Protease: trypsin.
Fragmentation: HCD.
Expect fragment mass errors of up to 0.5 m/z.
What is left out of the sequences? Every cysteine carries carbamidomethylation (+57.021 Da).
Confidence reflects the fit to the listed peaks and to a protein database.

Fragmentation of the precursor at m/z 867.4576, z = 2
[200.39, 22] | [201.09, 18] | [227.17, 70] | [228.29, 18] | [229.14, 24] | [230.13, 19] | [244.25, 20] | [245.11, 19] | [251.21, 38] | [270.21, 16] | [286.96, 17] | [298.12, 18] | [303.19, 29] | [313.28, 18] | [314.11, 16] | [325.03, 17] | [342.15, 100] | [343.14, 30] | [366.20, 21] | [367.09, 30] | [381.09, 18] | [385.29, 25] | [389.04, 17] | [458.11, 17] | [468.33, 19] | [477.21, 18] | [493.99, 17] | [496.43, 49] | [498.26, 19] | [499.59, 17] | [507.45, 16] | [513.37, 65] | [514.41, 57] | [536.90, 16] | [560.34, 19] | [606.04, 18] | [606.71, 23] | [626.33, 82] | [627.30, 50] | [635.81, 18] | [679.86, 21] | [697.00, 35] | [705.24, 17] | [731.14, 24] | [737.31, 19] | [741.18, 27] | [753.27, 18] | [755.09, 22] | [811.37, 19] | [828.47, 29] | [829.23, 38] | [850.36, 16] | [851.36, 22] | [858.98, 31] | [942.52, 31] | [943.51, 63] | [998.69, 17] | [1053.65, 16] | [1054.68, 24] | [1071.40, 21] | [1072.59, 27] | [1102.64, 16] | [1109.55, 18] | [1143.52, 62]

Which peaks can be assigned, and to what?
227.17 b2, 303.19 y2, 342.15 b3, 477.21 a4, 513.37 y4, 626.33 y5, 697.00 y12^2, 828.47 y7, 942.52 y8

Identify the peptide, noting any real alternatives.
LIDYSAENSDLPLRK
How sure: secure, 99%
Alternative assignments: none

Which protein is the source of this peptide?
Uncharacterized HTH-type transcriptional regulator YisR (yisR, P40331), residues 142 to 156.